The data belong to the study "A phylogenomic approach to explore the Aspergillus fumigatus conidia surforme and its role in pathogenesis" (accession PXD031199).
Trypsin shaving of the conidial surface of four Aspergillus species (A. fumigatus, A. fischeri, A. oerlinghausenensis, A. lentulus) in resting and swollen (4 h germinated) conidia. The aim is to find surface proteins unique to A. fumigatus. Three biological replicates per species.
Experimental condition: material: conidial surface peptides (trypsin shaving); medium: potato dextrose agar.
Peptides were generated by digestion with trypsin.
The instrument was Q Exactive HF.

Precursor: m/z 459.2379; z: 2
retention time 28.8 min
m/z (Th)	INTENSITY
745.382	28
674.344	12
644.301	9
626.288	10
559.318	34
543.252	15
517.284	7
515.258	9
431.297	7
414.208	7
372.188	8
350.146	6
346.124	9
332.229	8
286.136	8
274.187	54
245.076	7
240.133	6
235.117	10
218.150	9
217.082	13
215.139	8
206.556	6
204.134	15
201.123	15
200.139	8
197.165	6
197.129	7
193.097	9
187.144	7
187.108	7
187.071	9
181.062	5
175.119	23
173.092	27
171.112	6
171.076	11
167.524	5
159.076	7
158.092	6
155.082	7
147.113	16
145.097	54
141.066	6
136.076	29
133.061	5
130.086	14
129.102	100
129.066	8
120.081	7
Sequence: TAADGIDVR
ID confidence: confident
Other candidates: none
Mods: none | Chemical formula: C37H64N12O15 | Calculated mass: 916.4614 Da | Error: -0.2 ppm | Intensity explained: 37% | Source protein: Peptidase family M20/M25/M40 protein (NFIA_055270, A1DN07) | Position in protein: 199-207 | Observed mass: 916.461 Da | Specificity: one end was not made by the enzyme
Peak assignments:
ion	m/z
a2	145.10
b2-H2O	155.08
y1-NH3	158.09
b2	173.09
y1	175.12
y2	274.19
DGI internal	286.14
y3-NH3	372.19
y5	559.32
y6	674.34
y7	745.38